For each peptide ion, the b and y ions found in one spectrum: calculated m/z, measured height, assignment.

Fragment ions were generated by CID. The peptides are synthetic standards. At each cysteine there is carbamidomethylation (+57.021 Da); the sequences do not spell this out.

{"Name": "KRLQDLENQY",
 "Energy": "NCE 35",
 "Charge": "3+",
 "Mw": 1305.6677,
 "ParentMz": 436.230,
 "peak_list": {"143.105": [1, "b2(2+)"], "182.081": [179, "y1"], "199.647": [1, "b3(2+)"], "263.677": [2, "b4(2+)"], "285.203": [1, "b2"], "310.140": [9, "y2"], "321.190": [7, "b5(2+)"], "377.732": [21, "b6(2+)"], "398.287": [1, "b3"], "442.253": [70, "b7(2+)"], "499.275": [153, "b8(2+)"], "526.346": [2, "b4"], "553.225": [1, "y4"], "563.304": [999, "b9(2+)"], "589.794": [1, "y9(2+)"], "641.373": [2, "b5"], "666.309": [1, "y5"], "754.457": [1, "b6"], "781.336": [1, "y6"], "883.500": [1, "b7"], "997.543": [1, "b8"]}}

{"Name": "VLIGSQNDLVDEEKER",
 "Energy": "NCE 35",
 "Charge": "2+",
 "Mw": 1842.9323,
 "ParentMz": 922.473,
 "peak_list": {"304.162": [58, "y2"], "326.244": [20, "b3"], "383.265": [27, "b4"], "432.257": [209, "y3"], "470.297": [15, "b5"], "509.264": [14, "y8(2+)"], "561.299": [249, "y4"], "566.778": [14, "y9(2+)"], "598.356": [97, "b6"], "623.799": [24, "y10(2+)"], "687.828": [53, "y11(2+)"], "690.342": [853, "y5"], "712.399": [53, "b7"], "731.344": [327, "y12(2+)"], "759.855": [517, "y13(2+)"], "805.369": [996, "y6"], "816.397": [999, "y14(2+)"], "827.426": [266, "b8"], "835.418": [5, "b15(2+)"], "904.437": [578, "y7"], "940.510": [66, "b9"], "1017.521": [805, "y8"], "1039.578": [112, "b10"], "1132.548": [369, "y9"], "1154.605": [228, "b11"], "1246.591": [521, "y10"], "1283.648": [36, "b12"], "1374.650": [140, "y11"], "1412.690": [46, "b13"], "1461.682": [134, "y12"], "1518.703": [426, "y13"], "1540.785": [17, "b14"], "1631.787": [94, "y14"], "1669.828": [79, "b15"], "1744.871": [1, "y15"]}}

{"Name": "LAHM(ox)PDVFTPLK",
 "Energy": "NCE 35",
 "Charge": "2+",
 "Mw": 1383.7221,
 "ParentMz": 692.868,
 "peak_list": {"260.197": [7, "y2"], "322.187": [156, "b3"], "341.155": [2, "b6(2+)"], "352.721": [1, "y6(2+)"], "357.250": [112, "y3"], "390.689": [10, "b7(2+)"], "410.234": [8, "y7(2+)"], "458.297": [70, "y4"], "464.223": [27, "b8(2+)"], "469.223": [279, "b4"], "514.747": [13, "b9(2+)"], "532.278": [26, "y9(2+)"], "563.273": [115, "b10(2+)"], "600.808": [999, "y10(2+)"], "605.366": [51, "y5"], "619.816": [16, "b11(2+)"], "636.326": [86, "y11(2+)"], "681.302": [35, "b6"], "704.434": [67, "y6"], "780.371": [23, "b7"], "819.461": [27, "y7"], "916.514": [763, "y8"], "927.439": [46, "b8"], "1028.487": [93, "b9"], "1063.549": [199, "y9"], "1125.540": [10, "b10"], "1200.608": [18, "y10"], "1238.624": [98, "b11"], "1271.645": [1, "y11"]}}

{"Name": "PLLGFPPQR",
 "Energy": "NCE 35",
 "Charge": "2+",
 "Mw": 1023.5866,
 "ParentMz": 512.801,
 "peak_list": {"175.119": [14, "y1"], "211.144": [302, "b2"], "249.145": [9, "y4(2+)"], "303.178": [9, "y2"], "322.679": [12, "y5(2+)"], "324.228": [179, "b3"], "351.190": [6, "y6(2+)"], "381.250": [95, "b4"], "400.230": [51, "y3"], "407.732": [46, "y7(2+)"], "464.274": [16, "y8(2+)"], "497.283": [999, "y4"], "528.318": [398, "b5"], "625.371": [31, "b6"], "644.352": [155, "y5"], "701.373": [512, "y6"], "722.424": [3, "b7"], "814.457": [675, "y7"], "850.482": [24, "b8"], "927.541": [33, "y8"]}}

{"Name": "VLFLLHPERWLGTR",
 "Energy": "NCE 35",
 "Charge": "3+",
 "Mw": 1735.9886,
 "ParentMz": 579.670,
 "peak_list": {"167.098": [1, "y3(2+)"], "175.119": [7, "y1"], "213.160": [39, "b2"], "223.640": [1, "y4(2+)"], "276.167": [3, "y2"], "333.188": [14, "y3"], "360.228": [46, "b3"], "362.231": [2, "b6(2+)"], "394.730": [24, "y6(2+)"], "410.758": [2, "b7(2+)"], "446.272": [16, "y4"], "459.251": [12, "y7(2+)"], "473.312": [34, "b4"], "475.279": [5, "b8(2+)"], "507.778": [223, "y8(2+)"], "553.329": [35, "b9(2+)"], "576.307": [1, "y9(2+)"], "586.396": [12, "b5"], "632.849": [189, "y10(2+)"], "646.369": [14, "b10(2+)"], "689.391": [231, "y11(2+)"], "702.911": [13, "b11(2+)"], "723.455": [44, "b6"], "731.422": [9, "b12(2+)"], "762.925": [999, "y12(2+)"], "781.946": [7, "b13(2+)"], "788.453": [17, "y6"], "819.467": [79, "y13(2+)"], "820.508": [13, "b7"], "917.495": [13, "y7"], "949.551": [5, "b8"], "1014.548": [2, "y8"], "1105.652": [1, "b9"], "1264.691": [1, "y10"], "1291.731": [1, "b10"]}}

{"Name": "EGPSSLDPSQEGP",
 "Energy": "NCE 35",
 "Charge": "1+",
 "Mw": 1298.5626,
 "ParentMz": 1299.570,
 "peak_list": {"371.156": [1, "b4"], "430.193": [13, "y4"], "458.188": [3, "b5"], "517.225": [35, "y5"], "571.272": [24, "b6"], "614.278": [999, "y6"], "686.299": [80, "b7"], "729.305": [261, "y7"], "783.352": [7, "b8"], "842.389": [61, "y8"], "870.384": [68, "b9"], "929.421": [124, "y9"], "998.443": [272, "b10"], "1016.453": [17, "y10"], "1113.506": [365, "y11"], "1127.485": [744, "b11"], "1170.527": [28, "y12"], "1184.507": [497, "b12"]}}

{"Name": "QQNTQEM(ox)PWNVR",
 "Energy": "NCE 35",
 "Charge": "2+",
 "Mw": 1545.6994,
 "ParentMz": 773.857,
 "peak_list": {"257.124": [16, "b2"], "274.187": [58, "y2"], "371.167": [22, "b3"], "388.230": [145, "y3"], "472.215": [13, "b4"], "474.224": [3, "y7(2+)"], "538.253": [10, "y8(2+)"], "574.310": [32, "y4"], "588.777": [17, "y9(2+)"], "600.274": [16, "b5"], "645.798": [37, "y10(2+)"], "671.362": [999, "y5"], "729.316": [38, "b6"], "818.398": [301, "y6"], "876.352": [91, "b7"], "947.440": [272, "y7"], "973.404": [4, "b8"], "1075.499": [122, "y8"], "1159.484": [26, "b9"], "1176.547": [50, "y9"], "1273.527": [23, "b10"], "1290.590": [90, "y10"], "1372.595": [27, "b11"], "1418.648": [1, "y11"]}}

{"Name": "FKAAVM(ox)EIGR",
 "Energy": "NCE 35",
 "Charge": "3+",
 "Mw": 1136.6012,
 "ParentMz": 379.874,
 "peak_list": {"138.589": [1, "b2(2+)"], "173.116": [25, "y3(2+)"], "174.108": [1, "b3(2+)"], "175.119": [19, "y1"], "209.626": [1, "b4(2+)"], "232.140": [467, "y2"], "237.637": [18, "y4(2+)"], "259.160": [57, "b5(2+)"], "276.171": [139, "b2"], "311.155": [653, "y5(2+)"], "332.678": [836, "b6(2+)"], "345.224": [360, "y3"], "347.208": [24, "b3"], "360.689": [142, "y6(2+)"], "396.208": [11, "y7(2+)"], "397.199": [215, "b7(2+)"], "418.245": [81, "b4"], "431.726": [165, "y8(2+)"], "453.741": [163, "b8(2+)"], "474.267": [999, "y4"], "482.252": [14, "b9(2+)"], "495.774": [161, "y9(2+)"], "517.313": [393, "b5"], "621.302": [100, "y5"], "664.349": [35, "b6"], "720.371": [5, "y6"], "791.408": [1, "y7"], "793.391": [72, "b7"], "862.445": [1, "y8"]}}

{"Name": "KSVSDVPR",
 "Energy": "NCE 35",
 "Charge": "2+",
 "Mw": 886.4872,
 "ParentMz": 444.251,
 "peak_list": {"175.119": [67, "y1"], "216.134": [42, "b2"], "259.134": [11, "b5(2+)"], "272.172": [140, "y2"], "287.153": [16, "y5(2+)"], "308.669": [24, "b6(2+)"], "315.203": [36, "b3"], "336.687": [26, "y6(2+)"], "357.195": [29, "b7(2+)"], "371.240": [539, "y3"], "380.203": [29, "y7(2+)"], "402.235": [82, "b4"], "486.267": [111, "y4"], "517.262": [315, "b5"], "573.299": [295, "y5"], "616.330": [84, "b6"], "672.367": [349, "y6"], "713.383": [20, "b7"], "759.400": [999, "y7"]}}

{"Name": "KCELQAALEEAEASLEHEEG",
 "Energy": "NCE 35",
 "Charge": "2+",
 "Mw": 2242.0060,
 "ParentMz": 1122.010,
 "peak_list": {"334.124": [9, "y3"], "418.175": [39, "b3"], "471.183": [395, "y4"], "531.260": [276, "b4"], "536.233": [14, "y10(2+)"], "600.226": [197, "y5"], "622.303": [38, "b11(2+)"], "659.318": [170, "b5"], "665.276": [16, "y12(2+)"], "686.824": [42, "b12(2+)"], "713.310": [339, "y6"], "721.818": [31, "y13(2+)"], "722.343": [43, "b13(2+)"], "730.355": [325, "b6"], "757.336": [48, "y14(2+)"], "765.859": [39, "b14(2+)"], "800.342": [581, "y7"], "801.392": [497, "b7"], "822.401": [33, "b15(2+)"], "856.884": [29, "y16(2+)"], "871.379": [677, "y8"], "886.922": [80, "b16(2+)"], "913.426": [63, "y17(2+)"], "914.476": [644, "b8"], "955.452": [657, "b17(2+)"], "1000.422": [455, "y9"], "1019.973": [933, "b18(2+)"], "1043.519": [593, "b9"], "1057.963": [232, "y19(2+)"], "1071.459": [766, "y10"], "1084.494": [999, "b19(2+)"], "1172.562": [447, "b10"], "1200.501": [715, "y11"], "1243.599": [424, "b11"], "1329.544": [876, "y12"], "1372.641": [642, "b12"], "1442.628": [917, "y13"], "1443.678": [837, "b13"], "1513.665": [803, "y14"], "1530.710": [283, "b14"], "1584.702": [683, "y15"], "1643.795": [293, "b15"], "1712.761": [169, "y16"], "1772.837": [649, "b16"], "1825.845": [148, "y17"], "1909.896": [24, "b17"], "1954.888": [112, "y18"]}}

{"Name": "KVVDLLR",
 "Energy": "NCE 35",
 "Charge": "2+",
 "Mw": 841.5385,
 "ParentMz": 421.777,
 "peak_list": {"175.119": [33, "y1"], "228.171": [59, "b2"], "288.203": [21, "y2"], "308.195": [7, "y5(2+)"], "327.239": [31, "b3"], "357.729": [2, "y6(2+)"], "401.287": [254, "y3"], "442.266": [135, "b4"], "516.314": [169, "y4"], "555.350": [8, "b5"], "615.382": [999, "y5"], "668.434": [42, "b6"], "714.451": [901, "y6"]}}

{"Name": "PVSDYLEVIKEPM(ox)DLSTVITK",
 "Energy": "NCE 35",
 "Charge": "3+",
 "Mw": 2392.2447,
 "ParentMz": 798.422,
 "peak_list": {"248.160": [21, "y2"], "284.160": [65, "b3"], "361.245": [72, "y3"], "381.242": [79, "y7(2+)"], "399.187": [178, "b4"], "460.313": [31, "y4"], "512.273": [34, "y9(2+)"], "560.800": [695, "y10(2+)"], "561.361": [695, "y5"], "562.251": [207, "b5"], "572.816": [21, "b10(2+)"], "625.321": [39, "y11(2+)"], "637.337": [214, "b11(2+)"], "648.393": [237, "y6"], "675.335": [196, "b6"], "689.368": [999, "y12(2+)"], "745.910": [499, "y13(2+)"], "759.381": [71, "b13(2+)"], "761.477": [228, "y7"], "804.377": [121, "b7"], "816.895": [146, "b14(2+)"], "859.966": [699, "y15(2+)"], "873.437": [21, "b15(2+)"], "876.504": [129, "y8"], "903.446": [377, "b8"], "916.953": [661, "b16(2+)"], "967.477": [55, "b17(2+)"], "1016.530": [393, "b9"], "1023.539": [44, "y9"], "1055.553": [271, "y18(2+)"], "1073.553": [34, "b19(2+)"], "1120.592": [568, "y10"], "1124.077": [25, "b20(2+)"], "1144.625": [46, "b10"], "1148.603": [261, "y20(2+)"], "1249.634": [230, "y11"], "1273.667": [223, "b11"], "1370.720": [18, "b12"], "1377.729": [75, "y12"], "1490.813": [9, "y13"], "1745.867": [9, "b15"]}}

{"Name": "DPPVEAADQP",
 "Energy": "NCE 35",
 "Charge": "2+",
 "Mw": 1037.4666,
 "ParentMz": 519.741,
 "peak_list": {"213.087": [8, "b2"], "244.129": [63, "y2"], "310.140": [7, "b3"], "359.156": [60, "y3"], "409.208": [127, "b4"], "430.193": [64, "y4"], "501.230": [330, "y5"], "538.251": [119, "b5"], "609.288": [91, "b6"], "630.273": [77, "y6"], "680.325": [210, "b7"], "729.341": [5, "y7"], "795.352": [120, "b8"], "826.394": [15, "y8"], "923.411": [999, "b9"], "923.447": [999, "y9"]}}

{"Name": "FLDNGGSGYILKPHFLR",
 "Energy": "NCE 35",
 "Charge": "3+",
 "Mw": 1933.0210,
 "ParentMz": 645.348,
 "peak_list": {"218.139": [2, "y3(2+)"], "261.160": [478, "b2"], "286.669": [8, "y4(2+)"], "288.203": [20, "y2"], "335.195": [35, "y5(2+)"], "376.187": [225, "b3"], "399.243": [71, "y6(2+)"], "435.271": [34, "y3"], "455.785": [32, "y7(2+)"], "490.230": [94, "b4"], "512.327": [106, "y8(2+)"], "547.251": [122, "b5"], "572.330": [72, "y4"], "593.858": [151, "y9(2+)"], "604.273": [64, "b6"], "622.369": [469, "y10(2+)"], "633.330": [70, "b12(2+)"], "669.383": [485, "y5"], "691.305": [56, "b7"], "694.396": [999, "y12(2+)"], "748.326": [70, "b8"], "750.386": [15, "b14(2+)"], "797.478": [68, "y6"], "880.462": [23, "b16(2+)"], "910.562": [148, "y7"], "911.389": [69, "b9"], "1023.646": [15, "y8"], "1024.473": [34, "b10"], "1137.557": [60, "b11"], "1186.709": [6, "y9"], "1265.652": [14, "b12"], "1330.763": [2, "y11"], "1387.784": [5, "y12"], "1499.764": [3, "b14"]}}